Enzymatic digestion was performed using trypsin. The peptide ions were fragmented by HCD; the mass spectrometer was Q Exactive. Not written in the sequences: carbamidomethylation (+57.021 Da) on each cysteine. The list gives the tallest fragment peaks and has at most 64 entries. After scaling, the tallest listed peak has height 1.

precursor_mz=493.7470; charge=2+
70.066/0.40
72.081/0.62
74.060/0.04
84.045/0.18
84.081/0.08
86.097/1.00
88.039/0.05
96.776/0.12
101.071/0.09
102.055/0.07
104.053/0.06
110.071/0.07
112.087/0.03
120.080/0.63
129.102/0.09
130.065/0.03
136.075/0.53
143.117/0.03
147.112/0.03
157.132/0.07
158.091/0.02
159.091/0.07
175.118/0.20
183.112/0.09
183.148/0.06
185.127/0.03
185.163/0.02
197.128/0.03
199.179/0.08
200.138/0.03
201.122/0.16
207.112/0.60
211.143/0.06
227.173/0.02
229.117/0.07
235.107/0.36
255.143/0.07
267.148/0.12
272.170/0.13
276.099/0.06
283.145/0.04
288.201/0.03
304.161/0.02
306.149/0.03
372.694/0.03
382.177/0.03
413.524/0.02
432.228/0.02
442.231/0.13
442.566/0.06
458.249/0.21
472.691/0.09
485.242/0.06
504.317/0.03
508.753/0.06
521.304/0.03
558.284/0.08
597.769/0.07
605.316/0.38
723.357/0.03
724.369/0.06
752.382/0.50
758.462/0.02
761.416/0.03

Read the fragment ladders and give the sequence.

The precursor sits at m/z 493.7470 with charge 2+, so the neutral mass is 985.479 Da.

y-ion series, C-terminus onward, starting at 19.018 (water plus a proton):
y1 175.118: +156.100 = R
y2 272.170: +97.052 = P
y3 458.249: +186.079 = W
y4 605.316: +147.067 = F
y5 752.382: +147.066 = F
Intact peptide (MH+) less the final y ion: 234.10 = a gap that fits A + Y, or F + S, or H + P (order open)

From a start of one proton (1.007), the b ions read from the N-terminal end:
b2 235.107: +234.100 = a gap that fits A + Y, or F + S, or H + P (order open)
b3 382.177: +147.070 = F

The steps fix [gap 234.100]FFWPR, where a mass stands for residues that they leave open.

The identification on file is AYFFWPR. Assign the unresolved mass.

AY weighs 234.100, for the gap of 234.100.
Total: 985.481 Da calculated, 985.479 Da from the precursor.

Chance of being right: 0.98
Marked peaks:
mz,ion
70.07,P immonium
112.09,R-17 immonium
120.08,F immonium
136.08,Y immonium
158.09,y1-17
159.09,W immonium
175.12,y1
207.11,a2
235.11,b2
255.14,y2-17
272.17,y2
382.18,b3
458.25,y3
605.32,y4
752.38,y5